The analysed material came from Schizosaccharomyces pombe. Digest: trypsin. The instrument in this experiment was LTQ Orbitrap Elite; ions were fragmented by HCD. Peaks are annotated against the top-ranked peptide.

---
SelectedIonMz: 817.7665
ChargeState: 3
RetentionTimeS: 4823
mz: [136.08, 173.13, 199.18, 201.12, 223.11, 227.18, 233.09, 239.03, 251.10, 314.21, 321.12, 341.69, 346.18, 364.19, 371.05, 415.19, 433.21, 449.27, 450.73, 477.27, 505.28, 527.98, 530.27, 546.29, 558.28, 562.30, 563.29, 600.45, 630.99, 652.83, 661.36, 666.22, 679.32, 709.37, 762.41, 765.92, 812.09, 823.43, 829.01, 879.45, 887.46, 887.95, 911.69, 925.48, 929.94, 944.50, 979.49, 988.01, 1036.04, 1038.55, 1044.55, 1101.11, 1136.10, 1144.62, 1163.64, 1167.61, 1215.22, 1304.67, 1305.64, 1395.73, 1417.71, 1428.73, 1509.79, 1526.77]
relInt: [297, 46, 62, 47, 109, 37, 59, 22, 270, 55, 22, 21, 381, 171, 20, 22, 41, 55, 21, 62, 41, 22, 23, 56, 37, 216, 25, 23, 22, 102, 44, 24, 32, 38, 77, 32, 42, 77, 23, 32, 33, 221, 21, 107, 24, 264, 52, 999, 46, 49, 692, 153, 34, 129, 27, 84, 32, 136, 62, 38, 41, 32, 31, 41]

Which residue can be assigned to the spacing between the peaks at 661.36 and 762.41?
The two peaks differ by 101.05; this matches threonine (T), residue mass 101.05.

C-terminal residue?
Residue: lysine (K).

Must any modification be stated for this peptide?
The answer is no.

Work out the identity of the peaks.
505.28 [y4], 562.30 [y5 +G], 661.36 [y6 +V], 762.41 [y7 +T], 925.48 [y8 +Y], 1038.55 [y9 +I], 1167.61 [y10 +E], 1304.67 [y11 +H], 652.83 [y11^2], 709.37 [y12^2 +I], 765.92 [y13^2 +L], 823.43 [y14^2 +D], 887.95 [y15^2 +E], 944.50 [y16^2 +I], 988.01 [y17^2 +S], 1044.55 [y18^2 +L], 1101.11 [y19^2 +I], 1144.62 [y20^2 +S], 251.10 [b2 +YS], 364.19 [b3 +I], 477.27 [b4 +L], 879.45 [y15-NH3^2], 979.49 [y17-NH3^2], 1036.04 [y18-NH3^2], 1136.10 [y20-NH3^2], 233.09 [b2-H2O], 346.18 [b3-H2O], 546.29 [b5-H2O], 1395.73 [b12-H2O], 223.11 [a2], 449.27 [a4], 812.09 [precursor-NH3^3], 173.13 [internal SI-CO], 199.18 [internal IL-CO], 201.12 [internal SI], 227.18 [internal IL], 314.21 [internal SIL], 136.08 [immonium Y]

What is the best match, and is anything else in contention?
1. YSILSIEDLIHEIYTVGPNFK, 99%

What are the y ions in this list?
y4, y5, y6, y7, y8, y9, y10, y11, y12, y13, y14, y15, y16, y17, y18, y19 and y20.